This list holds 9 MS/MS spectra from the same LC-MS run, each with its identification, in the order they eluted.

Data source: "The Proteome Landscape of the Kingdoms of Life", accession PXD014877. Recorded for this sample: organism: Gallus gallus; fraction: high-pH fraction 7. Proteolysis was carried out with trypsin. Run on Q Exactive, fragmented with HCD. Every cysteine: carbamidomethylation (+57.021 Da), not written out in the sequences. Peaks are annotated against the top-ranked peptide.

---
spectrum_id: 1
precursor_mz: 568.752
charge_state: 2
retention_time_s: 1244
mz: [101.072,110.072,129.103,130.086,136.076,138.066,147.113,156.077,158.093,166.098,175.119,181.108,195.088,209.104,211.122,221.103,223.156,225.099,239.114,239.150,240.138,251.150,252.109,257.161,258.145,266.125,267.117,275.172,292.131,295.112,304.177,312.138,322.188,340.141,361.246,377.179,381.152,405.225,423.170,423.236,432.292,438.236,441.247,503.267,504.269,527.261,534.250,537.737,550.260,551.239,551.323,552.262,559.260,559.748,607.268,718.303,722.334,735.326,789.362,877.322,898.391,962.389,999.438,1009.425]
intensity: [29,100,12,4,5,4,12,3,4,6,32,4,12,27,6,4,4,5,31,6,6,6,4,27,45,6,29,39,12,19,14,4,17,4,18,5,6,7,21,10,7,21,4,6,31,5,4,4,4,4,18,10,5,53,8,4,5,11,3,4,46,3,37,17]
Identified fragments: 101.07: imm(Q); 110.07: imm(H); 136.08: imm(Y); 158.09: y1-NH3; 175.12: y1; 211.12: a2; 221.10: b2-H2O; 239.11: b2; 377.18: y3; 559.75: precursor-H2O(2+); 607.27: y5; 718.30: y6-NH3; 735.33: y6; 898.39: y7; 962.39: b8; 999.44: y8
Best match: HTYQTESDR
Chance of being right: 99%
Formula: C46H69N15O19
Theoretical neutral mass: 1135.4894 Da
From protein: AMP deaminase (AMPD3, A0A8V0ZAB9)
Residues: 382-390

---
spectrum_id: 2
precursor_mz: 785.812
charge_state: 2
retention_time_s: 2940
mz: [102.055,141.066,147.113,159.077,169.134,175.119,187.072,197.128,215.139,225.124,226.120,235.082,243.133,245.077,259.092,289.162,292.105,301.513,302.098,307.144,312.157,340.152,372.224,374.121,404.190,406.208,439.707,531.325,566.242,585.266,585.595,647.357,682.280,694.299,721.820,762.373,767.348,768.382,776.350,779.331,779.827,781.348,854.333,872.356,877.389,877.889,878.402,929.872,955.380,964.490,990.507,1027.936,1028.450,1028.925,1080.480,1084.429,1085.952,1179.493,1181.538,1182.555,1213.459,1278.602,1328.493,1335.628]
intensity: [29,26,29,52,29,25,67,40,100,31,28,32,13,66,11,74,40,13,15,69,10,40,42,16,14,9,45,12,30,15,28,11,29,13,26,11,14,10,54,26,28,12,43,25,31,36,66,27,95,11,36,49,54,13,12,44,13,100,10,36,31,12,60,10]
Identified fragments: 102.06: a1; 147.11: y1; 215.14: a2; 225.12: b2-H2O; 243.13: b2; 307.14: y2; 340.15: b3-H2O; 374.12: int(DEE); 406.21: y3; 566.24: y4; 694.30: y5; 854.33: y6; 955.38: y7; 1084.43: y8; 1213.46: y9; 1328.49: y10
Best match: ELDEETCQCVCK
Chance of being right: 99%
Formula: C60H99N17O26S3
Theoretical neutral mass: 1569.6109 Da

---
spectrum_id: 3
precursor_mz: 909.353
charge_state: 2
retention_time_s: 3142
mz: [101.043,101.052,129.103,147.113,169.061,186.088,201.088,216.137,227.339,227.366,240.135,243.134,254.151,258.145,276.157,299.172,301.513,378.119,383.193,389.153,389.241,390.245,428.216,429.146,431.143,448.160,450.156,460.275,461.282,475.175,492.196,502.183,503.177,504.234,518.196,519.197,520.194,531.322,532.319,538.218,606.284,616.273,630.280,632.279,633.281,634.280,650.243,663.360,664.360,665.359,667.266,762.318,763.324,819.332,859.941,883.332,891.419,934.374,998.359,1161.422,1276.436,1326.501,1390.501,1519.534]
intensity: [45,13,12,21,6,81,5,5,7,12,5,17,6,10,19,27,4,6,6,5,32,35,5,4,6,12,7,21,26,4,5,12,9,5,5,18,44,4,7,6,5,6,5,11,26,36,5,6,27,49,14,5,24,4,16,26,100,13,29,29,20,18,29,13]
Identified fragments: 129.10: y1-H2O; 147.11: y1; 169.06: b2-NH3; 186.09: b2; 299.17: b3; 428.22: b4; 538.22: y4; 650.24: y5-NH3; 667.27: y5; 819.33: y7-CH4SO; 883.33: y7; 998.36: y8; 1161.42: y9; 1276.44: y10; 1326.50: y11-CH4SO; 1390.50: y11; 1519.53: y12
Best match: ANLENDYDSEEM(+15.99)EDK
Chance of being right: 95%
Alternatives: ANLENDYDSEEM(+15.99)DEK (5%)
Two adjacent residues could be the other way round.
Formula: C72H108N18O35S
Theoretical neutral mass: 1816.6945 Da

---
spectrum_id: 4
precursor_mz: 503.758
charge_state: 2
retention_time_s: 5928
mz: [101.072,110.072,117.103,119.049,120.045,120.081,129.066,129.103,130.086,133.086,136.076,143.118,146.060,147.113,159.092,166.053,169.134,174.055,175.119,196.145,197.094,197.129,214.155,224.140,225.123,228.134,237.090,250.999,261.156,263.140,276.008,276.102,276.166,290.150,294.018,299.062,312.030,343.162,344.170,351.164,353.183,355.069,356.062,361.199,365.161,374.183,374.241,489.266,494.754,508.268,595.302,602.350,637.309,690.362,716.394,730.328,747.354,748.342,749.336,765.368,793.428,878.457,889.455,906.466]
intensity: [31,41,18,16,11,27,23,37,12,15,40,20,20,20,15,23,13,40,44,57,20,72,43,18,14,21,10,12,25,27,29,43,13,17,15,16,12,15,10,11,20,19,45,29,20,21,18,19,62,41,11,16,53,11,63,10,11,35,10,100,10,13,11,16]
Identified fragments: 101.07: a1; 120.08: imm(F); 159.09: imm(W); 175.12: y1; 214.16: a2; 224.14: b2-H2O; 225.12: b2-NH3; 344.17: y2-NH3; 353.18: b3-NH3; 361.20: y2; 374.18: y5-H2O(2+); 494.75: precursor-H2O(2+); 508.27: y3; 637.31: y4; 747.35: y5-H2O; 748.34: y5-NH3; 765.37: y5; 878.46: y6
Best match: QIQEFWR
Chance of being right: 99%
Formula: C47H67N13O12
Theoretical neutral mass: 1005.5032 Da
From protein: Sphingomyelin phosphodiesterase (SMPD1, A0A8V0X637)
Residues: 644-650

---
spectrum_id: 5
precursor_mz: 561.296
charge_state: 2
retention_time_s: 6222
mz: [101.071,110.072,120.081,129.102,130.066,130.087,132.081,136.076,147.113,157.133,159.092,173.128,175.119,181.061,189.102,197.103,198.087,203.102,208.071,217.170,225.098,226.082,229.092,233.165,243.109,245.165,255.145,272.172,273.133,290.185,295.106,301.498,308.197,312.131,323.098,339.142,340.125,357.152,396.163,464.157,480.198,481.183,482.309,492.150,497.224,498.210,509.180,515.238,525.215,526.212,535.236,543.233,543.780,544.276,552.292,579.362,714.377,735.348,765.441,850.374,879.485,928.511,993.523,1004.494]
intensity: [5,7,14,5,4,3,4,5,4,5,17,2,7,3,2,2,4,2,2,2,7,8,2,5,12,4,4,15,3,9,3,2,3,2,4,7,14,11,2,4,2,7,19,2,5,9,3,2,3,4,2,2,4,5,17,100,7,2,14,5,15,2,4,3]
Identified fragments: 101.07: a1; 159.09: imm(W); 175.12: y1; 225.10: b2-H2O; 226.08: b2-NH3; 229.09: int(NN); 243.11: b2; 255.15: y2-NH3; 272.17: y2; 290.19: y5(2+); 308.20: int(PPL); 339.14: b3-H2O; 340.13: b3-NH3; 357.15: b3; 482.31: y4; 515.24: a4; 543.23: b4; 552.29: precursor-H2O(2+); 579.36: y5; 765.44: y6; 879.49: y7; 993.52: y8
Best match: QNNWPPLPR
Chance of being right: 99%
Formula: C51H76N16O13
Theoretical neutral mass: 1120.5778 Da
From protein: Secretory carrier-associated membrane protein (SCAMP2, A0A8V0ZV95)
Residues: 118-126

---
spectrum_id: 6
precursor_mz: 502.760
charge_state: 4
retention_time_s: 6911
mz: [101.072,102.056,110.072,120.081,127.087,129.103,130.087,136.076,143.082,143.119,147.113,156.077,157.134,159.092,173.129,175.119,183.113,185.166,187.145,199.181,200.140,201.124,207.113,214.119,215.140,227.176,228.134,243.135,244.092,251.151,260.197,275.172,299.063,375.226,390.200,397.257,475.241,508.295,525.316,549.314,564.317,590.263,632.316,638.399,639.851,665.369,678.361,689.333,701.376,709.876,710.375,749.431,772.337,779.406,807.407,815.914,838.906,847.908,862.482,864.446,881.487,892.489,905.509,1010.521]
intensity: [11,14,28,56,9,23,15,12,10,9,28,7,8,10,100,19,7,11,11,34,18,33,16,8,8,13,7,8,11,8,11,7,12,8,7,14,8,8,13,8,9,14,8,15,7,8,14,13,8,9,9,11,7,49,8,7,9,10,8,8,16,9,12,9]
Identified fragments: 101.07: imm(Q); 102.06: imm(E); 110.07: imm(H); 129.10: y1-H2O; 130.09: y1-NH3; 147.11: y1; 173.13: a2; 183.11: b2-H2O; 201.12: b2; 260.20: y2; 397.26: y3; 508.30: y4-NH3; 525.32: y4; 632.32: y16(3+); 638.40: y5; 709.88: y12(2+); 710.38: y12(2+)+i; 749.43: y6-NH3; 815.91: y14-CH4SO(2+); 838.91: y14-H2O(2+); 847.91: y14(2+); 881.49: y7; 1010.52: y8
Best match: ISIEM(+15.99)HGTLEDQLQHLK
Chance of being right: 99%
Formula: C86H142N24O29S
Theoretical neutral mass: 2007.0095 Da
From protein: Alpha-actinin-4 (ACTN4, Q90734)
Residues: 668-684

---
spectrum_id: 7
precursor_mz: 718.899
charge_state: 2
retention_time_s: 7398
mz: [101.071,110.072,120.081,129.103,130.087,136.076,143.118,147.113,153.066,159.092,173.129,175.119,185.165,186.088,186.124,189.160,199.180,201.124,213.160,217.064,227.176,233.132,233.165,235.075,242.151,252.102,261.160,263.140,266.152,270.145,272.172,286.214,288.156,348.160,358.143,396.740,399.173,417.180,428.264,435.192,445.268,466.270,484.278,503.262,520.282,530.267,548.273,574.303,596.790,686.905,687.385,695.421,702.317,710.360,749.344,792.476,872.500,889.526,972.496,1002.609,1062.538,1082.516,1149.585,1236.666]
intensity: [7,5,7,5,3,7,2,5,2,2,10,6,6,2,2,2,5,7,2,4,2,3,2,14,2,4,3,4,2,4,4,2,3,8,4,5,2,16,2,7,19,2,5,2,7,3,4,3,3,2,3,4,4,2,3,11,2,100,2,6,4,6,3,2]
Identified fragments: 173.13: a2; 175.12: y1; 201.12: b2; 217.06: int(SM(+15.99)-H2O); 235.08: int(SM(+15.99)); 270.15: b3-H2O; 272.17: y2; 288.16: b3; 348.16: int(ISM(+15.99)); 396.74: y8(2+); 417.18: b4-H2O; 428.26: y4; 435.19: b4; 445.27: y9(2+); 484.28: b5-CH4SO; 520.28: a5; 530.27: b5-H2O; 548.27: b5; 686.91: precursor-CH4SO(2+); 695.42: y7; 792.48: y8; 872.50: y9-NH3; 889.53: y9; 1002.61: y10
Best match: SISM(+15.99)LPPPGLGVPR
Chance of being right: 99%
Formula: C64H109N17O18S
Theoretical neutral mass: 1435.7857 Da
From protein: WW domain binding protein 11 (WBP11, E1BSG7)
Residues: 179-192

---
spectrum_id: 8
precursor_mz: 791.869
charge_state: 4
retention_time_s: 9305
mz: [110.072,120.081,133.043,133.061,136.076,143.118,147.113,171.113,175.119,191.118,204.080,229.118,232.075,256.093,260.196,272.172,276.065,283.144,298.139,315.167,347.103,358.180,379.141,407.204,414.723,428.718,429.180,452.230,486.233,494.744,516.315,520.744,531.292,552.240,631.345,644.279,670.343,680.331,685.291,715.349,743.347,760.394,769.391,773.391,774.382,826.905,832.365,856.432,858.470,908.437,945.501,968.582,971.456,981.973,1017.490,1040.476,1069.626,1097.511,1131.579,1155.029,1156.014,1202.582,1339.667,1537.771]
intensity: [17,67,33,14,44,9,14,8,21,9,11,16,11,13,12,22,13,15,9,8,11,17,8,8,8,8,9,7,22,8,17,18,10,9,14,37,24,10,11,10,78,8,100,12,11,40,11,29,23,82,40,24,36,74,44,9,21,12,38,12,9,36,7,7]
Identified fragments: 110.07: imm(H); 120.08: imm(F); 133.04: imm(C(cam)); 136.08: imm(Y); 143.12: int(AV-CO); 147.11: y1; 171.11: int(AV); 204.08: int(CA-CO); 229.12: int(LD); 232.08: int(CA); 260.20: y2; 276.07: int(DC); 315.17: int(SGAV); 347.10: int(DCA); 379.14: int(CAF); 407.20: int(PTHA); 428.72: b8(2+); 486.23: b9(2+); 516.32: y4; 631.35: y5; 644.28: b6; 670.34: y12(2+); 715.35: a7; 743.35: b7; 769.39: y14(2+); 826.91: y15(2+); 856.43: b8; 858.47: y8; 908.44: y16(2+); 945.50: y9; 971.46: b9; 981.97: y17(2+); 1017.49: y18(2+); 1097.51: y19(2+); 1131.58: y10; 1155.03: y20(2+); 1339.67: y12; 1537.77: y14
Best match: YQHSGAVLDCAFYDPTHAWSGGLDQQLK
Chance of being right: 99%
Formula: C141H202N38O44S
Theoretical neutral mass: 3163.4458 Da

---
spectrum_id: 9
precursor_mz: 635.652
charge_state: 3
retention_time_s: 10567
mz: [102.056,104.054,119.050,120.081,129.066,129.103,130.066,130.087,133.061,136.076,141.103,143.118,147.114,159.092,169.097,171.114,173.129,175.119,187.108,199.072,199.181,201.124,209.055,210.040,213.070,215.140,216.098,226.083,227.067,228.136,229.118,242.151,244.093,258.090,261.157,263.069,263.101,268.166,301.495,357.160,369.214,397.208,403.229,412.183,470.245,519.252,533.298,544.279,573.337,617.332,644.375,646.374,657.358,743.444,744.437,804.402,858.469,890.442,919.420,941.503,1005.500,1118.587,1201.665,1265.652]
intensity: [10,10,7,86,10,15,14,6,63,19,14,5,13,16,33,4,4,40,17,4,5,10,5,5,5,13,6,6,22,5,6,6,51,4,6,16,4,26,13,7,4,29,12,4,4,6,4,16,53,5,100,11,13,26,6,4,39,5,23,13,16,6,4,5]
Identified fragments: 102.06: imm(E); 104.05: imm(M); 120.08: imm(F); 129.07: int(AG); 141.10: int(PA-CO); 143.12: int(AV-CO); 169.10: int(PA); 171.11: int(AV); 175.12: y1; 201.12: int(VE-CO); 216.10: a2; 226.08: b2-H2O; 227.07: b2-NH3; 228.14: int(VAG); 229.12: int(VE); 242.15: int(AGI); 244.09: b2; 263.07: int(M(+15.99)D); 268.17: int(PAV); 397.21: int(PAVE); 403.23: y3; 412.18: b4; 544.28: int(PAVEF); 573.34: y5; 644.38: y6; 657.36: int(PAVEFL); 743.44: y7; 858.47: y8; 941.50: y9-CH4SO; 1005.50: y9; 1118.59: y10; 1201.67: y11-CH4SO; 1265.65: y11
Best match: DQPAVEFLM(+15.99)DVAGILDR
Chance of being right: 99%
Formula: C83H133N21O28S
Theoretical neutral mass: 1903.9350 Da
From protein: Uncharacterized protein (LOC420374, A0A8V1AFN9)
Residues: 445-461